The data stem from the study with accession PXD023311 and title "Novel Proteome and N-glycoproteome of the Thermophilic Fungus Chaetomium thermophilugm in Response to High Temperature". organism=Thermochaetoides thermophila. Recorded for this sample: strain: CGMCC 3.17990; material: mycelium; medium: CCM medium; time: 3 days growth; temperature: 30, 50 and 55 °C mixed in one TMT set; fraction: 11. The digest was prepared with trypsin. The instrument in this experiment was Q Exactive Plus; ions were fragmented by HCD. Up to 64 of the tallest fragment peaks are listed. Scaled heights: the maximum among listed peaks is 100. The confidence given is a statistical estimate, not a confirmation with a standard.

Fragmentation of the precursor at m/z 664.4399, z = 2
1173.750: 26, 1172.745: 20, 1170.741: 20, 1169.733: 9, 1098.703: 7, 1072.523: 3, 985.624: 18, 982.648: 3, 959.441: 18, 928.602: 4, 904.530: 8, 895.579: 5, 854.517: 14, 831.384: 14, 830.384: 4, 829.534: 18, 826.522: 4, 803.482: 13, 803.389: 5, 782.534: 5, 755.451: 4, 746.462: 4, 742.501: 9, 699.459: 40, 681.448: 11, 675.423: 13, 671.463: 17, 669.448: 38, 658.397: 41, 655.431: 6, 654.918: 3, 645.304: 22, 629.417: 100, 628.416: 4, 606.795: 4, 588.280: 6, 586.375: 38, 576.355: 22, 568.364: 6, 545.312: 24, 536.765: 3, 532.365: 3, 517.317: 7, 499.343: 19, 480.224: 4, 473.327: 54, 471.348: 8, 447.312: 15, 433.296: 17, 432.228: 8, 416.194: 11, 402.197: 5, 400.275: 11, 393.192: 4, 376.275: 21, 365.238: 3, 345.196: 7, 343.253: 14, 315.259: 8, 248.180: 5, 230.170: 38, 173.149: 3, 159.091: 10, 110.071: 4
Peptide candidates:
- [+229.1629]-LGVSIPVGK[+229.1629] - very strong
Modified residues: a TMT 6/10/11-plex tag on the N-terminus and a TMT 6/10/11-plex tag on K9 | Monoisotopic mass: 1326.8641 Da | Explained intensity: 45% | Cleavages seen: 8 of 8 | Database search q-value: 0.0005 | Protein match: Phosphoribosylformylglycinamidine synthase (CTHT_0031290, G0S4K1) | Location: 805-813 | Observed mass: 1326.865 Da | Residues the ladder does not order: none
Fragment annotation: 230.170 whole tag, 315.259 a1, 343.253 b1, 376.275 y1, 400.275 b2, 433.296 y2, 471.348 a3, 499.343 b3, 532.365 y3, 568.364 b4-18, 586.375 b4, 629.417 y4, 655.431 prec-18^2, 671.463 a5, 681.448 b5-18, 699.459 b5, 742.501 y5, 829.534 y6, 895.579 b7, 928.602 y7, 985.624 y8
Likely also present: [+229.1629]-DSLLPVPK[+229.1629] (2+, m/z 663.92): 432.228 b2, 473.327 y2, 545.312 b3, 658.397 b4, 669.448 y4, 755.451 b5, 782.534 y5, 854.517 b6, 982.648 y7